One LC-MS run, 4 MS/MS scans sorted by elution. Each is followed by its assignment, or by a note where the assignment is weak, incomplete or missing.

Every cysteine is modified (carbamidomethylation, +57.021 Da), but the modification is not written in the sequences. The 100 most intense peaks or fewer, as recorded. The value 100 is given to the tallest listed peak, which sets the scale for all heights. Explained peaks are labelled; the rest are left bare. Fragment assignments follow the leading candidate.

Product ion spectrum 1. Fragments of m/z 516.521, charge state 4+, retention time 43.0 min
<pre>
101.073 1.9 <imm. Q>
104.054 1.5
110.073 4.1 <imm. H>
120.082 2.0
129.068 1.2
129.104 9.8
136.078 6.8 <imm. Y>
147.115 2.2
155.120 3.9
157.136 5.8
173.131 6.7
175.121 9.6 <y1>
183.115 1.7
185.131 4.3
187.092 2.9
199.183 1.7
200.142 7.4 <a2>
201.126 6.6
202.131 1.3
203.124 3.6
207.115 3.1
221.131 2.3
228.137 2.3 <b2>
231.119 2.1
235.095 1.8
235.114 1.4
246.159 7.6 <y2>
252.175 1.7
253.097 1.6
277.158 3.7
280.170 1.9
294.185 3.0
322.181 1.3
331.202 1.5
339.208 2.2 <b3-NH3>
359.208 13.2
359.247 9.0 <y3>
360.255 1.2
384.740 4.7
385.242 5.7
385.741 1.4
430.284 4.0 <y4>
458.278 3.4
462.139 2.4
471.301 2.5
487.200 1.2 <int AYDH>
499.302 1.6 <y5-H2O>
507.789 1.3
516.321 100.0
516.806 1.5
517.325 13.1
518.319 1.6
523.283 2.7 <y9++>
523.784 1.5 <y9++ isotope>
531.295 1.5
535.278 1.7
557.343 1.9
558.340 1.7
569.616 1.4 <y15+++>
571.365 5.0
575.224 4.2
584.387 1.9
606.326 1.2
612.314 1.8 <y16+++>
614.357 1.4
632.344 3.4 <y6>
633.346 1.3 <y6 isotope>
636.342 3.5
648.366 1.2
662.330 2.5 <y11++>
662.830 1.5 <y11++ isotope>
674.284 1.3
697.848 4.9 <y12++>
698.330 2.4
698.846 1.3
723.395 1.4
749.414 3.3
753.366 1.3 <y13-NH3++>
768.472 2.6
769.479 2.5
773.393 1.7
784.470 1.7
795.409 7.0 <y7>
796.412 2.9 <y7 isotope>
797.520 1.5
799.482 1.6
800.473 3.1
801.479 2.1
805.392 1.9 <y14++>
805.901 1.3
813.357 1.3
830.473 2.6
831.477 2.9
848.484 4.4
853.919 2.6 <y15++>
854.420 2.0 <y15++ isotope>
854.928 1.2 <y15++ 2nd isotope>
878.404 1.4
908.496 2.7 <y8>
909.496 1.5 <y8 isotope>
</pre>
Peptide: NLKPSQAYDHLYDSAIAR selected as M+1 [very strong]

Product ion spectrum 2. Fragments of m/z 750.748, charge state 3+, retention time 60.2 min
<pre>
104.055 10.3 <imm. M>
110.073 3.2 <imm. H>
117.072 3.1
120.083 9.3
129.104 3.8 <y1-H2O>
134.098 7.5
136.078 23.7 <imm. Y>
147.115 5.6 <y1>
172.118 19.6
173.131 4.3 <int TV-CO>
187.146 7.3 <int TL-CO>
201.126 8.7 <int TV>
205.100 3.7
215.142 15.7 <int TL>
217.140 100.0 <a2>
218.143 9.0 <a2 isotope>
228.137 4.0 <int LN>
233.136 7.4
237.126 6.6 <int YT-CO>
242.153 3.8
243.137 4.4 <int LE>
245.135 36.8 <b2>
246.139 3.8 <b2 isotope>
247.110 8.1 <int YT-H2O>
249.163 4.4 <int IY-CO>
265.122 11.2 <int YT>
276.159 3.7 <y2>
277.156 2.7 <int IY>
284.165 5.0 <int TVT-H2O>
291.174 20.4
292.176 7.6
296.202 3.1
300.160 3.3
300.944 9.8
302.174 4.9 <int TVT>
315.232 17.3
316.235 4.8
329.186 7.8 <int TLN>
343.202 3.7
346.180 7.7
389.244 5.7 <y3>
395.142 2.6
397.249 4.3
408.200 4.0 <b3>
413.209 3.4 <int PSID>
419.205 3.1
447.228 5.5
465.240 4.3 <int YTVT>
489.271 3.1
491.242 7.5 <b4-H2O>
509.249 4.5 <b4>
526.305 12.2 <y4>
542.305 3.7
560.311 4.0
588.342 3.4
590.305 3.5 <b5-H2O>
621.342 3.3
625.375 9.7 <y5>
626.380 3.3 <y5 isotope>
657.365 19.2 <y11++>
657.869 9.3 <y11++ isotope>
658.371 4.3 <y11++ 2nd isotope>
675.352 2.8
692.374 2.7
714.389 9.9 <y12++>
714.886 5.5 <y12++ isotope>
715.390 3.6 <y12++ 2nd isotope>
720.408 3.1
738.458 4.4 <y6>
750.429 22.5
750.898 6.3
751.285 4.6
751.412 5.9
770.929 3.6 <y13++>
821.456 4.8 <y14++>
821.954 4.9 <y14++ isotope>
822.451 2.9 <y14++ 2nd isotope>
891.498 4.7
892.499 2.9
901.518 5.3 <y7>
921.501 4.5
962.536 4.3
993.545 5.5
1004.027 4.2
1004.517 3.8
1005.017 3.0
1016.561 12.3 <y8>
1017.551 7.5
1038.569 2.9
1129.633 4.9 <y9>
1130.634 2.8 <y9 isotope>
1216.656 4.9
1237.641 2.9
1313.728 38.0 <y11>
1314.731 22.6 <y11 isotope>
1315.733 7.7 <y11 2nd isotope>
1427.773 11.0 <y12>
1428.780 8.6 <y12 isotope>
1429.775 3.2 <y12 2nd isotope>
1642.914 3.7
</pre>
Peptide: MIYTVTLNPSIDYIVHLEK selected as M+1 [very strong]

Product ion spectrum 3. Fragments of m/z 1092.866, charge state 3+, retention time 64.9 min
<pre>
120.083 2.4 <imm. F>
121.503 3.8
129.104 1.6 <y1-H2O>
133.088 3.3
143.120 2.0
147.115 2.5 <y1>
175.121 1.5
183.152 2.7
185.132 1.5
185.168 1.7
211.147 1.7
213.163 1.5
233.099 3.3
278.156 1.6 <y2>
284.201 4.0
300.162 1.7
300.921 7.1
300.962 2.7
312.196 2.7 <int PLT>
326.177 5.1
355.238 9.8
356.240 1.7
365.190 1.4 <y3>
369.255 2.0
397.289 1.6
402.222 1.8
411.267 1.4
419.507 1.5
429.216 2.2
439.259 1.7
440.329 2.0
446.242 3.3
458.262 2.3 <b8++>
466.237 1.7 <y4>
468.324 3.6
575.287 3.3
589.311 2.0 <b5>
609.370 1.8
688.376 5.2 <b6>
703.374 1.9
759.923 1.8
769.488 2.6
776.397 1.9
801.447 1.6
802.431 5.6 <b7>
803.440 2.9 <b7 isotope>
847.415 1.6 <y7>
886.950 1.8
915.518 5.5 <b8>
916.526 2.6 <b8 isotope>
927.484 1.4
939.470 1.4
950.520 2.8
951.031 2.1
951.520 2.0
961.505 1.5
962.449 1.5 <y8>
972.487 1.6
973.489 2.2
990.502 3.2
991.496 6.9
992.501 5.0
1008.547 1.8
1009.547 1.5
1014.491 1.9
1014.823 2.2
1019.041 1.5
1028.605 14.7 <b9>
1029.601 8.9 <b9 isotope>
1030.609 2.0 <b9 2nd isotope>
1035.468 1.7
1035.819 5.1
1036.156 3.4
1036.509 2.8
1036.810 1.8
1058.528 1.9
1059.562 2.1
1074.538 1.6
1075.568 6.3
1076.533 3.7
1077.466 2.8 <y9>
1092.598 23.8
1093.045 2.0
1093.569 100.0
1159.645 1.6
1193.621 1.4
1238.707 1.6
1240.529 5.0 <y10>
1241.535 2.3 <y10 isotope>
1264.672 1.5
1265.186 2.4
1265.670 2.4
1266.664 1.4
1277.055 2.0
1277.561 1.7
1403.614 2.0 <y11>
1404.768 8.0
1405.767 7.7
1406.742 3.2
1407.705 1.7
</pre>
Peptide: RADFVVNILPLTSETTN[Deamidated]YYDDSFFTSMK selected as M+1 [moderate] / RADFVVNILPLTSETTNYYDDSFFTSMK selected as M+2 [very weak]
The 1 Da shift has two readings: isotope or deamidation.

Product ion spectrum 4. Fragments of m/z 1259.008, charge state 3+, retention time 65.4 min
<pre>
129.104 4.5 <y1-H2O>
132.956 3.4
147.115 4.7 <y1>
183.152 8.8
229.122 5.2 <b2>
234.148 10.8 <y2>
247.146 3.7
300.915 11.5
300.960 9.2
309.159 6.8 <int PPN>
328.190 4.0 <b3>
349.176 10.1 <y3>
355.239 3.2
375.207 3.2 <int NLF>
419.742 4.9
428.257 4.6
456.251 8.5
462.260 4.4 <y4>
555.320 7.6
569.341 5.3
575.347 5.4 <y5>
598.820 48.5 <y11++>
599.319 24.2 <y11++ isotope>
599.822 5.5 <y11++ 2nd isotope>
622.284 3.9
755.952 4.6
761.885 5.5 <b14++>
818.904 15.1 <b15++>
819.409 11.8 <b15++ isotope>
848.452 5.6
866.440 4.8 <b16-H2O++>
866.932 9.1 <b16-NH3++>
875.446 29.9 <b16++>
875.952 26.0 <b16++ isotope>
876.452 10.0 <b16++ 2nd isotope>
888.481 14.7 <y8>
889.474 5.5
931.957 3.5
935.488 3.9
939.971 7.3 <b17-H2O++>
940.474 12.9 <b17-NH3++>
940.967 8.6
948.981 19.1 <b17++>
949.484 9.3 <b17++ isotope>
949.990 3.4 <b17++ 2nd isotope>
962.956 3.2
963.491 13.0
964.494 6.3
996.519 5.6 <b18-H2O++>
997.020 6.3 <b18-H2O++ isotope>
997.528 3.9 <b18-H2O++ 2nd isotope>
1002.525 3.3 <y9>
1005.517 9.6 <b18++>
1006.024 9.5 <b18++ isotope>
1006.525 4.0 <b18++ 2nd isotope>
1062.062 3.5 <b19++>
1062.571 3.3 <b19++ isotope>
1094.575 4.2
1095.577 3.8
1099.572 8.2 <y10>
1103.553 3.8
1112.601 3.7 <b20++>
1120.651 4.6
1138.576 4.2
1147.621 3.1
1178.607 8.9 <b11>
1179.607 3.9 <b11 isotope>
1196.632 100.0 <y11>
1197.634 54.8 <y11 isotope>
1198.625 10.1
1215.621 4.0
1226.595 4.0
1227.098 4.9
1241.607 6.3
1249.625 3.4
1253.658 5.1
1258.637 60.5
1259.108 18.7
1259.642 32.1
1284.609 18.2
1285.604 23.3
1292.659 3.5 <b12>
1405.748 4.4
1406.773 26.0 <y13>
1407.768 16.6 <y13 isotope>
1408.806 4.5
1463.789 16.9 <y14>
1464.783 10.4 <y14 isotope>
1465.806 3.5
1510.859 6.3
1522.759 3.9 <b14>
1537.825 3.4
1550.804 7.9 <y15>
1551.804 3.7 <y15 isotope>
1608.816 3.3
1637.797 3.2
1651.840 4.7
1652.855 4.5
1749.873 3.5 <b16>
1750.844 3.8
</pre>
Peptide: EVVLGDVVHETNTENLFILTSGPIPPNPSELLDSK selected as M+1 [very strong]

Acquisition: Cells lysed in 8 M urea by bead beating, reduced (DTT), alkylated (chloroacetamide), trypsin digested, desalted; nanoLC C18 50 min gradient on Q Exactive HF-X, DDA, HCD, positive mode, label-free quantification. The sample: material: bacterial cells; medium: meat simulation medium; time: exponential growth phase. Proteolysis: trypsin. Acquired on Q Exactive HF-X with HCD.